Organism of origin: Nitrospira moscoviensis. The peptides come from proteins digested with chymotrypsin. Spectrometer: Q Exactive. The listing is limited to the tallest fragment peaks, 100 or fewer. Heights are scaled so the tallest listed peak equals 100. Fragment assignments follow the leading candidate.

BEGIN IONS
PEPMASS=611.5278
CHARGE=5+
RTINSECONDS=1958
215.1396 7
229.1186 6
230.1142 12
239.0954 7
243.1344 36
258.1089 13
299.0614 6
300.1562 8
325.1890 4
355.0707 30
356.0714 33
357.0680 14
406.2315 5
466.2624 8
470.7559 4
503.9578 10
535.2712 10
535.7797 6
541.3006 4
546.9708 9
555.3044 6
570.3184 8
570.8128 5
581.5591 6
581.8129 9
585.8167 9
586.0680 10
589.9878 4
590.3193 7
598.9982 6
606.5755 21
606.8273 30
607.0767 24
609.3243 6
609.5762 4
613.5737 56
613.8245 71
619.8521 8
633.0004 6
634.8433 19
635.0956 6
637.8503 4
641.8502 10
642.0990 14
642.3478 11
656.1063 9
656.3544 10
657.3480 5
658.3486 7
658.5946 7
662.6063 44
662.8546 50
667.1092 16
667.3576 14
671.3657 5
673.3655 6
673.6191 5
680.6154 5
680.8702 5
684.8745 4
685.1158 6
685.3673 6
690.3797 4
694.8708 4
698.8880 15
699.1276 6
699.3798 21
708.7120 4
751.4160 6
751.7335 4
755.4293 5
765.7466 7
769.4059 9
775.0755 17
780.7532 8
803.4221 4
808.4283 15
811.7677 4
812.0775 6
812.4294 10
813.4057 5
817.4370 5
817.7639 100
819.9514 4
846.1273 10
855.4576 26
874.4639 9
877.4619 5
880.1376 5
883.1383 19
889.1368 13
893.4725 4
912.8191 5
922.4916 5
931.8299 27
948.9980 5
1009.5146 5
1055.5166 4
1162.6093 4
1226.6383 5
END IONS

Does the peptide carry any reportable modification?
No modifications to list.

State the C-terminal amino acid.
Leucine or isoleucine, written L/I.

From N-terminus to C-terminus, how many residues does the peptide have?
It has 27 residues.

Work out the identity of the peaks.
230.11 is int. TAG, 243.13 is y2-H2O+, 258.11 is int. AGE, 300.16 is y3-H2O+, 406.23 is b7++, 466.26 is b12+++, 470.76 is b8++, 503.96 is b13+++, 535.27 is b9++, 546.97 is b14+++, 570.32 is y11-H2O++, 570.81 is y11-NH3++, 589.99 is b15+++, 590.32 is b15+++ iso1, 633.00 is b16+++, 634.84 is b11++, 690.38 is b12-NH3++, 698.89 is b12++, 708.71 is b18+++, 755.43 is b13++, 775.08 is b20+++, 817.76 is b21+++, 819.95 is b14++, 855.46 is b22+++, 889.14 is b23+++, 893.47 is y16++, 912.82 is b24+++, 922.49 is b8-H2O+, 931.83 is b25+++, 949.00 is b16++

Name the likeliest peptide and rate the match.
AGQRRLEEEAKKLEEEARQAQITAGEL
Confidence in the match: 99%

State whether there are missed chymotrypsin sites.
No cut occurred after L6 and L13, so the count is 2.

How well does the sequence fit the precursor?
Computed m/z 611.5253, giving +4.1 ppm error.

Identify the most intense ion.
At m/z 817.7639: b21+++, corresponding to the first 21 residues (AGQRRLEEEAKKLEEEARQAQ), charge 3+.

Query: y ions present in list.
y16.